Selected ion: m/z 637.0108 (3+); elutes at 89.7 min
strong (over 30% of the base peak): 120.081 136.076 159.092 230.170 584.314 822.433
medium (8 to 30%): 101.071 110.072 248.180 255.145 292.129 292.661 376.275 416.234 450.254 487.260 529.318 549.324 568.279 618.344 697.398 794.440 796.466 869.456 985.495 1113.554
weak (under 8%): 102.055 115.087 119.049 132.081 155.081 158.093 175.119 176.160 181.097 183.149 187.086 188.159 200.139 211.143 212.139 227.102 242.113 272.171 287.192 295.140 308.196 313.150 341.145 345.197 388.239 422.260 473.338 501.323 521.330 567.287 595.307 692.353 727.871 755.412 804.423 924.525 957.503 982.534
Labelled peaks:
imm(Q) 101.071
imm(Y) 136.076
int PG 155.081
y1-17 158.093
imm(W) 159.092
y1 175.119
int IP-28 183.149
int IP 211.143
intact tag 230.170
int PGS 242.113
y2-17 255.145
y2 272.171
b1 287.192
int YQ 292.129
y6(2+) 292.661
int PGSA 313.150
a2 422.260
b2 450.254
y5 487.260
a3 521.330
b3 549.324
y6-17 567.287
y6 584.314
b4-18 618.344
y7 697.398
a5 794.440
y8 796.466
b5-18 804.423
b5 822.433
y9 924.525
a6 957.503
b6 985.495
b7 1113.554
Likeliest peptide: (tmt)-GYVSWYQVIPGSAPR
Match confidence: 99%
Modified residues: a TMT 6/10/11-plex tag on the N-terminus
Formula: C87[13C]4H134N21[15N]O23
Monoisotopic mass: 1908.0097 Da
Error: +0.5 ppm
Backbone bonds with an ion: 11 of 14
From protein: Ig lamda chain variable region (A0A6B9SBN3)
Location: 34-48
Cleavage: one end was not made by the enzyme
Order not fixed by the main ion series: S4-W5, G11-A13

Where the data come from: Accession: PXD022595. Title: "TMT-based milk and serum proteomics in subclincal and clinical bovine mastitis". The sample analysed here came from Bos taurus. Sample conditions: material: serum. Enzyme used for proteolysis: trypsin. Analysis was carried out on Q Exactive.